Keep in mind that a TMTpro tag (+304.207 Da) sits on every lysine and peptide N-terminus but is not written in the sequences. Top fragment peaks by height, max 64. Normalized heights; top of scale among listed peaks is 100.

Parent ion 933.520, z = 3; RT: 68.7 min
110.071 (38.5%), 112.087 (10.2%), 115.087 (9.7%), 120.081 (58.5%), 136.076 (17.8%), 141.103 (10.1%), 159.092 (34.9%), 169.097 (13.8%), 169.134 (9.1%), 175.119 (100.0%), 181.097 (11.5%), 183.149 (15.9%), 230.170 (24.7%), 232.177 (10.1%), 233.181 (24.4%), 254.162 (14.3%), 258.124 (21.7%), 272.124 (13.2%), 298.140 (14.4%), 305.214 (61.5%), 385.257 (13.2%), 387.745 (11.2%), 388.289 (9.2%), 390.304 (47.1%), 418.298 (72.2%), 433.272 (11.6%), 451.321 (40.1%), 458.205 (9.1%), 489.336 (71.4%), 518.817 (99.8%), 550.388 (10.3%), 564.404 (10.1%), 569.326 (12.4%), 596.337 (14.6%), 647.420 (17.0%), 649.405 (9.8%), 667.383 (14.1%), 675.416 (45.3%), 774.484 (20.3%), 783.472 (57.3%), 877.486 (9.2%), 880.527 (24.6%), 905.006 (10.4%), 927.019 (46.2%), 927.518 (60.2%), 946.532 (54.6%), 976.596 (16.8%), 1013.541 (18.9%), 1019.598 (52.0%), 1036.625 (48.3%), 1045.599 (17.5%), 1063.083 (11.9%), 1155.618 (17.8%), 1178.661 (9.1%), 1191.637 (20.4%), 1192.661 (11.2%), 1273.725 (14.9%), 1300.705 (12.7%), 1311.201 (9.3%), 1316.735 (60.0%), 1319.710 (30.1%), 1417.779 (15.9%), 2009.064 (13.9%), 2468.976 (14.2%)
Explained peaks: 175.12 -> y1, 385.26 -> y3, 783.47 -> y7, 1036.63 -> y9, 518.82 -> y9 2+, 667.38 -> y12 2+, 877.49 -> y16 2+, 927.02 -> y17 2+, 1155.62 -> y21 2+, 418.30 -> b1, 489.34 -> b2, 675.42 -> b3, 774.48 -> b4, 946.53 -> b6, 1045.60 -> b7, 1192.66 -> b8, 1019.60 -> y9-NH3, 1316.74 -> y12-NH3, 1417.78 -> y13-NH3, 390.30 -> a1, 647.42 -> a3, 927.52 -> parent-H2O 3+, 141.10 -> internal-PA-CO, 169.10 -> internal-PA, 254.16 -> internal-PR, 258.12 -> internal-AW, 272.12 -> internal-VGD, 298.14 -> internal-PAE, 458.21 -> internal-WVGD, 112.09 -> imm(R-NH3), 120.08 -> imm(F), 159.09 -> imm(W), 305.21 -> tag ion
Assignment: LAWVGDVFTATPAEPRPLTSPLR (confidence 99%)
Calculated monoisotopic mass: 2797.5451 Da
Matched intensity: 71%
Bond coverage: 12 of 22
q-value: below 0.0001
Source protein: Protein PRRC2A (PRRC2A, P48634)
Location: 789-811
Neutral mass: 2797.538 Da

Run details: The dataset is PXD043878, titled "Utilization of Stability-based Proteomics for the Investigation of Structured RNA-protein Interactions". The sample is from Homo sapiens. The proteins underwent trypsin digestion. The mass spectrometer used was Orbitrap Exploris 480, with HCD as the fragmentation method.